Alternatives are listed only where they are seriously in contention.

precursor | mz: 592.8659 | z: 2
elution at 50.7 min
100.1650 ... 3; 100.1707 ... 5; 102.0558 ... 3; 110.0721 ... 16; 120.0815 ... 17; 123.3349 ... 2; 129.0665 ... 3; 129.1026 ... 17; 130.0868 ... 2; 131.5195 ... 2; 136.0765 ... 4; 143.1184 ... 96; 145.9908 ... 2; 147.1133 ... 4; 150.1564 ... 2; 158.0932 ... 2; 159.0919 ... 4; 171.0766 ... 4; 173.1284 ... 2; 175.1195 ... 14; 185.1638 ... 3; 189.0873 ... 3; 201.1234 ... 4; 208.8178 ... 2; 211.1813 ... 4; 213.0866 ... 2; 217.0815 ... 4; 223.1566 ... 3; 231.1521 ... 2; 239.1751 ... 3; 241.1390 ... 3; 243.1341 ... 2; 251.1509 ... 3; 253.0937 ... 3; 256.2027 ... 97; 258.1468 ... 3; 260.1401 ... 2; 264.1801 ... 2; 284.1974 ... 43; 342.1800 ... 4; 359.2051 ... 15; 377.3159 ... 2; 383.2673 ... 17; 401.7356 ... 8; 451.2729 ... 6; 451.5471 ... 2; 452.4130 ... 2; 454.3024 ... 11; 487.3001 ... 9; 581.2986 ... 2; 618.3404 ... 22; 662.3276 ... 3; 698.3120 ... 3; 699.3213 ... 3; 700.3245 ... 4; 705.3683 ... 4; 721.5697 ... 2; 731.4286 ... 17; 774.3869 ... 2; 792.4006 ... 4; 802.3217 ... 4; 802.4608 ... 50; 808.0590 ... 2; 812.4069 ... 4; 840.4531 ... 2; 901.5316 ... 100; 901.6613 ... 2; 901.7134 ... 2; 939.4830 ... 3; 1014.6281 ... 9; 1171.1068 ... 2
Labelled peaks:
  175.1195 y_1 +R
  359.2051 y_3 +PS
  487.3001 y_4 +K
  618.3404 y_5 +M
  731.4286 y_6 +L
  802.4608 y_7 +A
  401.7356 y_7++
  901.5316 y_8 +V
  451.2729 y_8++
  284.1974 b_2 +[Carbamidomethyl]-LI
  383.2673 b_3 +V
  454.3024 b_4 +A
  158.0932 y_1-NH3
  342.1800 y_3-NH3
  143.1184 a_1
  256.2027 a_2
Call: [Carbamidomethyl]-LIVALMKPSR
Confidence: 70%
Alternative assignments: none
Precursor neutral mass: 1183.717 Da

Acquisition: The sample is from Homo sapiens. Snap-frozen tissue washed in PBS, lysed in 8 M urea with sonication, trypsin digested, C18 cleanup; 1 µg peptides on nano-LC Q Exactive, 240 min gradient, label-free DDA. Sample details: material: brain tumor tissue; clinical group: meningioma. Digestion of the proteins employed trypsin. The instrument in this experiment was Q Exactive; ions were fragmented by HCD.